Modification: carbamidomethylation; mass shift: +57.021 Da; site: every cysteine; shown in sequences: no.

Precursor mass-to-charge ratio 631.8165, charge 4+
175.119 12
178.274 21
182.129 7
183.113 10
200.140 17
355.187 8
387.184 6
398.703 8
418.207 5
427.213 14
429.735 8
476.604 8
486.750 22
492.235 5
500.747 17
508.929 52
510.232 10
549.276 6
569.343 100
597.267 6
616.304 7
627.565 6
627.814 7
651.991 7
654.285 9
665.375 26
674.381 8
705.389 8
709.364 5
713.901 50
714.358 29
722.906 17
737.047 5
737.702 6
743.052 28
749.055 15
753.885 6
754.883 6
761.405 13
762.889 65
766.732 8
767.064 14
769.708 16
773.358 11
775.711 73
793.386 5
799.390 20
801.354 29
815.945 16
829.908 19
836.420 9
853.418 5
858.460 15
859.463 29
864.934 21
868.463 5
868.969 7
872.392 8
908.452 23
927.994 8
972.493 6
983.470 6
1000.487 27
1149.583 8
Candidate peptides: unknown
Measured neutral mass: 2523.237 Da

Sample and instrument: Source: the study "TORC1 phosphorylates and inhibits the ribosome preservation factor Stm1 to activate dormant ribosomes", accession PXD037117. Species listed for the study: Saccharomyces cerevisiae and Homo sapiens. Note that the instrument was Orbitrap Fusion Lumos.